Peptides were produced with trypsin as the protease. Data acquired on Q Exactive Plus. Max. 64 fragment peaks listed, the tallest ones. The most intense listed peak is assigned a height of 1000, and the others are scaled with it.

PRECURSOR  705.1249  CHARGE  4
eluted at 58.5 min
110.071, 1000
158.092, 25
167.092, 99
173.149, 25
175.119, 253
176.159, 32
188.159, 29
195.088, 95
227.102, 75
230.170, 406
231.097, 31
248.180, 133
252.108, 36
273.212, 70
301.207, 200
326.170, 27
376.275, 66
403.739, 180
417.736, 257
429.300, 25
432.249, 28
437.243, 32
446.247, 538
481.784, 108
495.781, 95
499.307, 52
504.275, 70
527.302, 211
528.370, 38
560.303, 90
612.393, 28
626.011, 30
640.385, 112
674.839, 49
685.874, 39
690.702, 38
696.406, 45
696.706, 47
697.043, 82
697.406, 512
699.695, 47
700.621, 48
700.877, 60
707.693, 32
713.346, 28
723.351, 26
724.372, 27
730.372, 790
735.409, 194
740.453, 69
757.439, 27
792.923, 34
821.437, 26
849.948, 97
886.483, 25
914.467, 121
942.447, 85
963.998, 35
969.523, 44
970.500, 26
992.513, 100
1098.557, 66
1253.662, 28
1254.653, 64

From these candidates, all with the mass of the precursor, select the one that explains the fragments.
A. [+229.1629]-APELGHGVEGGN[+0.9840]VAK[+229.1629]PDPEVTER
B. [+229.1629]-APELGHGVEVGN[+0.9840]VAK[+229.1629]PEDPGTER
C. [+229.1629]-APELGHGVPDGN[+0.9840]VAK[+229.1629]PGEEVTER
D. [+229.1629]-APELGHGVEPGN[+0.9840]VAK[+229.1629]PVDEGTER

Option: A; peptide: [+229.1629]-APELGHGVEGGN[+0.9840]VAK[+229.1629]PDPEVTER. Counting the matched b and y ions gives 25 for A, 14 for B, 13 for C and 14 for D.

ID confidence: 0.99
Annotated peaks: H immonium at 110.071 | y1-NH3 at 158.092 | internal GH-CO at 167.092 | y1 at 175.119 | internal GH at 195.088 | internal PE at 227.102 | tag ion at 230.170 | internal TE at 231.097 | internal GHG at 252.108 | a1 at 273.212 | b1 at 301.207 | internal PEV at 326.170 | b6(2+) at 417.736 | internal AK[+229.1629] at 429.300 | b7-H2O(2+) at 437.243 | b7(2+) at 446.247 | b8(2+) at 495.781 | a3 at 499.307 | y4 at 504.275 | b3 at 527.302 | internal VAK[+229.1629] at 528.370 | b9(2+) at 560.303 | a4 at 612.393 | b15(3+) at 626.011 | b4 at 640.385 | b12(2+) at 674.839 | y10(2+) at 685.874 | b17(3+) at 696.706 | b17(3+) 13C at 697.043 | b5 at 697.406 | precursor-H2O(4+) at 700.621 | precursor-H2O(4+) 13C at 700.877 | y18(3+) at 707.693 | y6-NH3 at 713.346 | b13(2+) at 724.372 | y6 at 730.372 | y11(2+) at 735.409 | y12(2+) at 792.923 | y13(2+) at 821.437 | y14(2+) at 849.948 | y15(2+) at 914.467 | y8 at 942.447 | y16(2+) at 963.998 | y17(2+) at 992.513